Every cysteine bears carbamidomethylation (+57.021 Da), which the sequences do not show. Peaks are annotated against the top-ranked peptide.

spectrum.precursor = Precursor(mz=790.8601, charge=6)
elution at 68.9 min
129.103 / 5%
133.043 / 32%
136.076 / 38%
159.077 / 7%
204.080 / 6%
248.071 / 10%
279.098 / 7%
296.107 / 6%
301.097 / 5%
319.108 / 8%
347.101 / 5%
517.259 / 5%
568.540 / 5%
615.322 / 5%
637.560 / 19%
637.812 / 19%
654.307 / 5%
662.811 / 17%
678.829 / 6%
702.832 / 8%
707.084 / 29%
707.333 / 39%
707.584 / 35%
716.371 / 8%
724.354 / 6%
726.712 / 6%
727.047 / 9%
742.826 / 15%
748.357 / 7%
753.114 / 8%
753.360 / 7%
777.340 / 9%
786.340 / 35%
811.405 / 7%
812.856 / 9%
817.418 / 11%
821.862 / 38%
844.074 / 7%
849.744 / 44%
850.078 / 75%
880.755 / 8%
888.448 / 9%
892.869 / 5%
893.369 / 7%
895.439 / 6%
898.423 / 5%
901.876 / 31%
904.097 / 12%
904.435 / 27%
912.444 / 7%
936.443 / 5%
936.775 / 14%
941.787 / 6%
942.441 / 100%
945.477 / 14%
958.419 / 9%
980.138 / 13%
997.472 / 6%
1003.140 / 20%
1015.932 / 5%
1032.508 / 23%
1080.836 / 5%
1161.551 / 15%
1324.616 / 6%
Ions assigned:
615.32	y5
716.37	y6
817.42	y7
888.45	y8
945.48	y9
1032.51	y10
1161.55	y11
1324.62	y12
662.81	y12^2+
742.83	y13^2+
786.34	y14^2+
821.86	y15^2+
901.88	y16^2+
958.42	y17^2+
1015.93	y18^2+
347.10	b3
811.41	b19^3+
849.74	b20^3+
904.10	b21^3+
942.44	b22^3+
980.14	b23^3+
777.34	y14-H2O^2+
812.86	y15-H2O^2+
892.87	y16-H2O^2+
893.37	y16-NH3^2+
159.08	a2
319.11	a3
248.07	SC internal
279.10	YD internal
133.04	imm. C(cam)
136.08	imm. Y
850.08	b20^3+ iso1
904.44	b21^3+ iso1
Candidate peptides: {"DACLKGNFRGRRYKCLICYDYDLCASCYESGATTTRHTT": 0.90}
Modified residues: only the fixed ones | Monoisotopic mass: 4739.1196 Da | Bonds covered: 17 of 38 | Neutral mass: 4739.117 Da | Residues whose order the peaks leave open: D1-C3, L4-Y19, T35-T39

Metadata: Protein digestion was performed with Asp-N. Instrument = Orbitrap Exploris 480; fragmentation = HCD.